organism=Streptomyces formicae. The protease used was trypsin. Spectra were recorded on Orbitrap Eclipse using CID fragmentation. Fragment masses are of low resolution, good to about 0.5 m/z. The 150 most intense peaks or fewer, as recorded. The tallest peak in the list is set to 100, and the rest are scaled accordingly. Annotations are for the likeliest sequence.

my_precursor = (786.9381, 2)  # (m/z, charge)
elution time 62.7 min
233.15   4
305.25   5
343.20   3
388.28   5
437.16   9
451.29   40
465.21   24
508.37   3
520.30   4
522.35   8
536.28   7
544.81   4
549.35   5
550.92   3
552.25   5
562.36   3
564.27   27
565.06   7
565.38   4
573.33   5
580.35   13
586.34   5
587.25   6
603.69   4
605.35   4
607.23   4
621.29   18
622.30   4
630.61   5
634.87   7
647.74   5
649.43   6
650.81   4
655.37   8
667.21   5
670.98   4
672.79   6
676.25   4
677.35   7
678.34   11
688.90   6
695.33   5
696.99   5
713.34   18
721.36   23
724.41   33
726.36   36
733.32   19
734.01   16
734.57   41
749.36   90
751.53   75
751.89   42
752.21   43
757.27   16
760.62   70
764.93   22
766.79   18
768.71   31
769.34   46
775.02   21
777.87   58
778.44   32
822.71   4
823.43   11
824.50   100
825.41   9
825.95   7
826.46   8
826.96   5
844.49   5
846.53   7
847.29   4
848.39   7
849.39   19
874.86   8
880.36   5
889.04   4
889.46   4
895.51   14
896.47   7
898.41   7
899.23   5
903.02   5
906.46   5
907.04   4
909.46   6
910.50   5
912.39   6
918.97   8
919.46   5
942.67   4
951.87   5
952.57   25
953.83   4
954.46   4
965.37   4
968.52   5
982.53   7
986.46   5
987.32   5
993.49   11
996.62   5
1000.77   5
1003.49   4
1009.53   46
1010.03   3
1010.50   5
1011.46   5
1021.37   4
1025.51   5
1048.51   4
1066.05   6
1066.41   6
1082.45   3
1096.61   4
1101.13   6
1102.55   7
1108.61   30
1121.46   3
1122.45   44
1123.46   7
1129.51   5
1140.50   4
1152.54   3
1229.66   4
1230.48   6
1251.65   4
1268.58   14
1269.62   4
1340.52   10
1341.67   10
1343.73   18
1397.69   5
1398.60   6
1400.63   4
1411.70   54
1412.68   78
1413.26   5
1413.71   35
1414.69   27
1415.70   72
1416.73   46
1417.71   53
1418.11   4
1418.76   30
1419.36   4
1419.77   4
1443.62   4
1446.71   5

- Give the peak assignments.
  y1+ +K(+304.21) (451.29); y2+ +E (580.35); y4+ +PF (824.50); y5+ +A (895.51); y6+ +G (952.57); y7+ +G (1009.53); y8+ +V (1108.61); b1+ +(+304.21)-C(+57.02) (465.21); b2+ +V (564.27); b3+ +G (621.29); b4+ +G (678.34); b5+ +A (749.36); b6+ +P (846.53); b7+ +F (993.49); b8+ +E (1122.45); y2-H2O+ (562.36); a1+ (437.16); a2+ (536.28); a5+ (721.36); prec-H2O++ (777.87); b3+ isotope (622.30); y4+ isotope (825.41); y5+ isotope (896.47); b8+ isotope (1123.46)

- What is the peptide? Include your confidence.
  (+304.21)-C(+57.02)VGGAPFEK(+304.21)
Match confidence: high
Alternative assignments: nothing close

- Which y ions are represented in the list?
  y1, y2, y4, y5, y6, y7 and y8.

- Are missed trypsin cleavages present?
  None.

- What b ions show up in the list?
  b1, b2, b3, b4, b5, b6, b7 and b8.

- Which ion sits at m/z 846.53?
  The ion b6+ gives the peak at m/z 846.53; it corresponds to the first 6 residues (CVGGAP), charge 1+.